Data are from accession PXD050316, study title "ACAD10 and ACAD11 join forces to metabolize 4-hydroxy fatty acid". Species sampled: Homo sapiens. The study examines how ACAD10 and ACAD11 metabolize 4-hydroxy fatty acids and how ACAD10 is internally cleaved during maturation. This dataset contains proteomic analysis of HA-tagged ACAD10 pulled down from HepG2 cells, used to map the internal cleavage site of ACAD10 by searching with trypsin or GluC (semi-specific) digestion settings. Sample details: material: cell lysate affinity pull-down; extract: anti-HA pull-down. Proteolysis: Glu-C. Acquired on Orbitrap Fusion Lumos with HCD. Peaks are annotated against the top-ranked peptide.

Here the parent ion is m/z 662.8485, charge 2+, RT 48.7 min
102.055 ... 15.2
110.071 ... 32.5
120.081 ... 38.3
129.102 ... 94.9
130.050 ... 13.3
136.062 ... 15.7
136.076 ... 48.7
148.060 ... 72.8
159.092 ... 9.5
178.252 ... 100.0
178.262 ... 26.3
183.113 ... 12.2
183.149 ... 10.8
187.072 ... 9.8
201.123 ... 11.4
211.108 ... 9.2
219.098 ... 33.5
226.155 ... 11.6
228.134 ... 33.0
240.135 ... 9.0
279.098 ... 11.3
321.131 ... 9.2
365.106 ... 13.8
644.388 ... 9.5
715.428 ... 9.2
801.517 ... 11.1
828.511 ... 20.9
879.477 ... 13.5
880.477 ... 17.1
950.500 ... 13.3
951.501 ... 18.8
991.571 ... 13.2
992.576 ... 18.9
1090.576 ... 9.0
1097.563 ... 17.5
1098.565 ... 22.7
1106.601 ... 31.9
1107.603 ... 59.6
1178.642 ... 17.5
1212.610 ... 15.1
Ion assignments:
148.060 y1
219.098 y2
950.500 y8
1097.563 y9
228.134 b2
644.388 b5
715.428 b6
828.511 b7
991.571 b8
1106.601 b9
130.050 y1-H2O
211.108 b2-NH3
102.055 imm E
120.081 imm F
136.076 imm Y
1098.565 y9 M+1
Peptide matches:
* INFLRALYDAE, probability 99%
Modifications: none | Bonds covered: 8 of 10 | Measured neutral mass: 1323.682 Da